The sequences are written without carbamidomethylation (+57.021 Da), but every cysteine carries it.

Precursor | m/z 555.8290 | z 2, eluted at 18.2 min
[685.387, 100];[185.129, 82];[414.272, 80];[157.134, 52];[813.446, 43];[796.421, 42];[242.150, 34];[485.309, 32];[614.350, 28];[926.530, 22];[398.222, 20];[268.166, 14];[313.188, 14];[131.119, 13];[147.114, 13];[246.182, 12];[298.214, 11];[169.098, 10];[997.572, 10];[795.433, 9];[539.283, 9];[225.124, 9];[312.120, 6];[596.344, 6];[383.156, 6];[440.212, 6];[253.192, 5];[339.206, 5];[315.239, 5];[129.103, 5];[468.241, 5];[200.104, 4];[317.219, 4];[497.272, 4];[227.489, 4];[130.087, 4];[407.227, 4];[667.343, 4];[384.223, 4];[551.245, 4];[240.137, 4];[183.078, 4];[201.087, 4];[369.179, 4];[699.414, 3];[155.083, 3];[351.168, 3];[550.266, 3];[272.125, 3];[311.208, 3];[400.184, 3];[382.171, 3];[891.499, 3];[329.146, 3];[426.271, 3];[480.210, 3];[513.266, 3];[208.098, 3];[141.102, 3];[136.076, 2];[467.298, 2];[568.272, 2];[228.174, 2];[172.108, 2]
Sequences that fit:
1. IALQVLDNPK	0.98
Elemental formula: C50H87N13O15 | Precursor error: -0.9 ppm | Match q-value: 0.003
Identified fragments:
129.103 y1-H2O
130.087 y1-NH3
147.114 y1
157.134 a2
185.129 b2
242.150 int(LQ)
298.214 b3
313.188 int(ALQ)
398.222 y7-H2O++
407.227 y7++
426.271 b4
440.212 int(LDNP)
685.387 y6
795.433 y7-H2O
796.421 y7-NH3
813.446 y7
926.530 y8
997.572 y9

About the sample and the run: Proteins were cut into peptides with trypsin. The instrument was Q Exactive HF, and the fragmentation method was HCD.